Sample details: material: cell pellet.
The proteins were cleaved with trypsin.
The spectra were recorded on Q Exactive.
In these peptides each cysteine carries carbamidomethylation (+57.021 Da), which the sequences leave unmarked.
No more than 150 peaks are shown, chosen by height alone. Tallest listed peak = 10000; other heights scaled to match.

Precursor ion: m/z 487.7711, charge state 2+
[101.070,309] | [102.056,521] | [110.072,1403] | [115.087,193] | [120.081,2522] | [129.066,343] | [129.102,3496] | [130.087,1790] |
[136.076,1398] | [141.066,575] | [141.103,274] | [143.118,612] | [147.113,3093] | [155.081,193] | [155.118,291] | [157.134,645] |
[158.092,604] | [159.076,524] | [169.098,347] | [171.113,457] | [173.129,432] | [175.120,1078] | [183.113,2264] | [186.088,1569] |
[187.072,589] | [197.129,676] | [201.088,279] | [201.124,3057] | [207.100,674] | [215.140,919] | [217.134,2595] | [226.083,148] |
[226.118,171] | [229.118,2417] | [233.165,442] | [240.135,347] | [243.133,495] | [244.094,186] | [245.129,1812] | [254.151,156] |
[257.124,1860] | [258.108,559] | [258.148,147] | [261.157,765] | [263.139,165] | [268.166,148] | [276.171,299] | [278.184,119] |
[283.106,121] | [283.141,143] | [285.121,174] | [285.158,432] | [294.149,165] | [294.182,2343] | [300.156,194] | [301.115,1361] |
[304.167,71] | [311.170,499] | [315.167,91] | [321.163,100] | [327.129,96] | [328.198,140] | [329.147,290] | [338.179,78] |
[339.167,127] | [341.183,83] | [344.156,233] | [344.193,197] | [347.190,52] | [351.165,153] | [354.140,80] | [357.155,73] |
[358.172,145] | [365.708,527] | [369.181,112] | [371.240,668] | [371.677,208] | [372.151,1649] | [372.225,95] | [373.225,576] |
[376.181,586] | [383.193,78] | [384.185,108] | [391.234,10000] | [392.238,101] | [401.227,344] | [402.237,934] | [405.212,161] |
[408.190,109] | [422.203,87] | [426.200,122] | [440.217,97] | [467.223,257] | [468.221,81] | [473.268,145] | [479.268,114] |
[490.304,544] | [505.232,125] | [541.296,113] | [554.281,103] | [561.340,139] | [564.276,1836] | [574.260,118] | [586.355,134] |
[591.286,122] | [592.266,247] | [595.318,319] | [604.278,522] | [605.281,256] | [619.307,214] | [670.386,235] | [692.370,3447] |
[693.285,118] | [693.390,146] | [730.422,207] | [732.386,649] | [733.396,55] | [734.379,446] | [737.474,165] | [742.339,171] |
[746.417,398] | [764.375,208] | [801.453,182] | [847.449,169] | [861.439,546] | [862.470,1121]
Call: LDANAVPFK
Confidence: 99%
Mods: none; Molecular formula: C45H71N11O13; Theoretical neutral mass: 973.5233 Da; Precursor mass error: +4.5 ppm; Explained intensity: 45%; Backbone bonds with an ion: 7 of 8; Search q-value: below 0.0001; Neutral mass: 973.528 Da; Order taken from the database: L1-D2
Annotated peaks: y1 = 147.11; y2 = 294.18; y3 = 391.23; y4 = 490.30; y5 = 561.34; y7 = 746.42; b2 = 229.12; b3 = 300.16; y1-H2O = 129.10; y1-NH3 = 130.09; y2-H2O = 276.17; y3-H2O = 373.23; b5-H2O = 467.22; a2 = 201.12; internal ANA = 257.12; internal AVP = 268.17; internal NAV = 285.16; internal DAN = 301.12; internal DANA = 372.15; imm F = 120.08; y3 isotope = 392.24